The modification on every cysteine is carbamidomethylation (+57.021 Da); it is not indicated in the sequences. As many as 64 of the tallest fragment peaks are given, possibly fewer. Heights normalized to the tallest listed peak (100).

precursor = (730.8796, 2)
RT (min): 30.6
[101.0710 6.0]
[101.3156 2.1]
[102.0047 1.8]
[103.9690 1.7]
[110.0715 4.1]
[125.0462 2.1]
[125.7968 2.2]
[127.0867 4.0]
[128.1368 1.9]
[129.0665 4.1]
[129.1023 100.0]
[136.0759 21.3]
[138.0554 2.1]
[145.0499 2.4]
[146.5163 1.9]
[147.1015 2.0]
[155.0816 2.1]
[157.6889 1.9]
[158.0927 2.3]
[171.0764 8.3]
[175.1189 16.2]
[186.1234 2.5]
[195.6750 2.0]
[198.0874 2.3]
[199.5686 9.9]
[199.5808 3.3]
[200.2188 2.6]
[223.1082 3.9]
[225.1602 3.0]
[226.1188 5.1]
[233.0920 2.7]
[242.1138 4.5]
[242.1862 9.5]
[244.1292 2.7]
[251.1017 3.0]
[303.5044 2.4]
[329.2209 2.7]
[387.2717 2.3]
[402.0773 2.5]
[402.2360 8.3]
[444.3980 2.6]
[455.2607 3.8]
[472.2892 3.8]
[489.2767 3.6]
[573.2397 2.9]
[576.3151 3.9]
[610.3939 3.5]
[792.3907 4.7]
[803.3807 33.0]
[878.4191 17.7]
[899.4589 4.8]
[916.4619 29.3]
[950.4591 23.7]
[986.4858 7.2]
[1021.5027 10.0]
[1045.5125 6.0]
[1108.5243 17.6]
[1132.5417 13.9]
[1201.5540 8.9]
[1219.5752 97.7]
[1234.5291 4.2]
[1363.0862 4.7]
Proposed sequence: LKSSELGNCPSLR [very strong]
Modifications: only the fixed ones | Theoretical neutral mass: 1459.7453 Da | Bond coverage: 7 of 12 | Source protein: GDNF domain-containing protein (A0A5K4F6R0) | Protein positions: 68-80 | Protein's organism: Schistosoma mansoni | Precursor neutral mass: 1459.745 Da
Fragment ions:
m/z 158.0927: y1-NH3
m/z 175.1189: y1
m/z 225.1602: b2-NH3
m/z 242.1862: b2
m/z 329.2209: b3
m/z 455.2607: y4-NH3
m/z 472.2892: y4
m/z 803.3807: y7
m/z 916.4619: y8
m/z 1045.5125: y9
m/z 1132.5417: y10
m/z 1201.5540: y11-H2O
m/z 1219.5752: y11

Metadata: The sample material stems from Schistosoma mansoni. Conditions of this sample: material: esophageal fragment; time: adult, 45 days after mouse infection. Proteolysis was carried out with trypsin.